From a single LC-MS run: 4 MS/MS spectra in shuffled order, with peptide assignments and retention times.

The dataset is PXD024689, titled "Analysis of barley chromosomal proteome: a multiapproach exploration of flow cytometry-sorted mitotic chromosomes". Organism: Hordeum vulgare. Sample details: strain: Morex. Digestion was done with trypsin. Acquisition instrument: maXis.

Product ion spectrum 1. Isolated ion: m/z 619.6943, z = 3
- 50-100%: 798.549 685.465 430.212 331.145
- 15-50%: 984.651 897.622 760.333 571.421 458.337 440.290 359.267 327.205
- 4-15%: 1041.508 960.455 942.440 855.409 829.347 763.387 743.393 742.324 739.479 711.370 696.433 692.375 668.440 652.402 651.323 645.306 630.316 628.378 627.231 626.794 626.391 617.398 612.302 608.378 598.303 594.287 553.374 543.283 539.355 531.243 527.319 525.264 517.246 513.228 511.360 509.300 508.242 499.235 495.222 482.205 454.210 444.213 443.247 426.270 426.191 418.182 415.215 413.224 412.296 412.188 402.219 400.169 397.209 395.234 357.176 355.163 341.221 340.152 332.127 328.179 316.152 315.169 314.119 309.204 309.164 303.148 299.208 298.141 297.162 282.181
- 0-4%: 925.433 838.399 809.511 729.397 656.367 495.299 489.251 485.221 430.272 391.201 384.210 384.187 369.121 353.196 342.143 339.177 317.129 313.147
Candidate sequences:
#1 GC(+57.02)IVSQDLSVINLVIVK (confidence 99%)
Annotation: 331.145 -> b3; 685.465 -> y6; 798.549 -> y7; 430.212 -> b4; 359.267 -> y3; 440.290 -> int. VINL; 458.337 -> y4; 760.333 -> b7; 984.651 -> y9; 897.622 -> y8; 571.421 -> y5; 327.205 -> int. VIN; 499.235 -> b5-H2O; 444.213 -> int. SQDL; 402.219 -> a4; 341.221 -> int. INL; 942.440 -> b9-H2O; 517.246 -> b5; 742.324 -> b7-H2O; 645.306 -> b6; 298.141 -> int. DLS-H2O; 316.152 -> int. DLS; 303.148 -> a3; 315.169 -> int. VSQ; 855.409 -> b8-H2O; 960.455 -> b9; 1041.508 -> b10-H2O; 668.440 -> y6-NH3; 357.176 -> int. QDL; 489.251 -> a5
tR = 62.1 min

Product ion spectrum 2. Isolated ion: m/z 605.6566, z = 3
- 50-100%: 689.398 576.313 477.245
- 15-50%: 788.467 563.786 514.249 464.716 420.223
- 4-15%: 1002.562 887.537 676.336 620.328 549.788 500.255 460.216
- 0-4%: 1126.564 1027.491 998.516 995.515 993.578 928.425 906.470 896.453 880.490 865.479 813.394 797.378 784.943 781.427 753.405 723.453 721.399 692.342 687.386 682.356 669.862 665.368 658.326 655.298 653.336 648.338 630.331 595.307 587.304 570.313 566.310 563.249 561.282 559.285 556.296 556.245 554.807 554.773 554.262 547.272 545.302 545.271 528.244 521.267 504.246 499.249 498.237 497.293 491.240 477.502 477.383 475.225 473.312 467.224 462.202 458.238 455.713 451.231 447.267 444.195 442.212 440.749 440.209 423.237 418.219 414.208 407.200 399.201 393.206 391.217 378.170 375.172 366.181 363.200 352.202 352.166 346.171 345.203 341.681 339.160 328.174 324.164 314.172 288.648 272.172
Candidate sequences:
#1 MDKSTIHDVVLVGGSTR (confidence 99%)
Annotation: 477.245 -> y5; 576.313 -> y6; 689.398 -> y7; 788.467 -> y8; 464.716 -> b8²⁺; 514.249 -> b9²⁺; 420.223 -> y4; 563.786 -> b10²⁺; 620.328 -> b11²⁺; 676.336 -> b6; 887.537 -> y9; 460.216 -> y5-NH3; 1002.562 -> y10; 669.862 -> b12²⁺; 407.200 -> b7²⁺; 928.425 -> b8; 375.172 -> b3; 455.713 -> b8-H2O²⁺; 570.313 -> y11²⁺; 1126.564 -> b10; 1027.491 -> b9; 563.249 -> b5; 813.394 -> b7; 363.200 -> y3; 451.231 -> int. HDVV; 352.166 -> int. HDV; 346.171 -> y3-NH3; 559.285 -> y6-NH3; 784.943 -> y15²⁺; 462.202 -> b4; 444.195 -> b4-H2O; 345.203 -> y7²⁺; 314.172 -> int. DVV; 658.326 -> b6-H2O; 648.338 -> a6; 352.202 -> int. TIH; 467.224 -> int. TIHD; 366.181 -> int. IHD
tR = 26.4 min

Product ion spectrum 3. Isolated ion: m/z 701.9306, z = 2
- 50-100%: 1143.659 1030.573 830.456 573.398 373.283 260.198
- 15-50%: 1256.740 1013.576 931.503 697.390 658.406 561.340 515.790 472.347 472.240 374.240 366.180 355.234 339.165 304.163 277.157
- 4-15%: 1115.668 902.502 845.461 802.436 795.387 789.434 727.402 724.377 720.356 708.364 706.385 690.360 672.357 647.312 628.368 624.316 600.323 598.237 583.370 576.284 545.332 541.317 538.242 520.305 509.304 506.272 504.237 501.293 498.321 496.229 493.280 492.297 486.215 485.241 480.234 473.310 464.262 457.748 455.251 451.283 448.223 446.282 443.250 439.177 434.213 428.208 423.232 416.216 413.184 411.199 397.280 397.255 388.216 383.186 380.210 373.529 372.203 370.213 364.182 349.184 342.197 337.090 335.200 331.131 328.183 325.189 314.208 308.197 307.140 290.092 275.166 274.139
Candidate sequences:
#1 LQLFRGDTVLLK (confidence 99%)
Annotation: 373.283 -> y3; 260.198 -> y2; 573.398 -> y5; 1143.659 -> b10; 1030.573 -> b9; 830.456 -> b7; 658.406 -> b5; 355.234 -> b3; 515.790 -> b9²⁺; 931.503 -> b8; 472.347 -> y4; 1256.740 -> b11; 1115.668 -> a10; 314.208 -> int. TVL; 451.283 -> y8²⁺
tR = 47.7 min

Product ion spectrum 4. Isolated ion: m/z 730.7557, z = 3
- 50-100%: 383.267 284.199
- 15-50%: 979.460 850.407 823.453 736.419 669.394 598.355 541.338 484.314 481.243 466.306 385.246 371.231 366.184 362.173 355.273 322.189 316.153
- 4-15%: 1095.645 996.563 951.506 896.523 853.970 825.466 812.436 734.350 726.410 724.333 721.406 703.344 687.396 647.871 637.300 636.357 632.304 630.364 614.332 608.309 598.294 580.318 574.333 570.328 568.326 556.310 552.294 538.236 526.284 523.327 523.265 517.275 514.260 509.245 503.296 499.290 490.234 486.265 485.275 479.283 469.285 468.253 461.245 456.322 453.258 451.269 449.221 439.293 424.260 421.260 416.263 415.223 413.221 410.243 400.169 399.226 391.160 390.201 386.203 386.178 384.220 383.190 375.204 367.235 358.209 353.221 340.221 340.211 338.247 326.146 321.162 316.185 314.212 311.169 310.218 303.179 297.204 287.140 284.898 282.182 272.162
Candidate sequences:
#1 VAIVTGGAGGIGAAVTAHLASLGAR (confidence 99%)
Annotation: 284.199 -> b3; 383.267 -> b4; 484.314 -> b5; 355.273 -> a4; 371.231 -> int. IVTG; 669.394 -> b8; 385.246 -> int. AIVT; 466.306 -> b5-H2O; 541.338 -> b6; 322.189 -> int. AHL; 598.355 -> b7; 303.179 -> y3; 574.333 -> y6; 486.265 -> y5-NH3; 523.327 -> b6-H2O; 456.322 -> a5; 726.410 -> b9; 825.466 -> y19²⁺; 272.162 -> int. AVT; 416.263 -> y4; 996.563 -> y10; 896.523 -> b11; 853.970 -> y20²⁺; 636.357 -> y22³⁺; 503.296 -> y5; 647.871 -> y14²⁺
tR = 55.9 min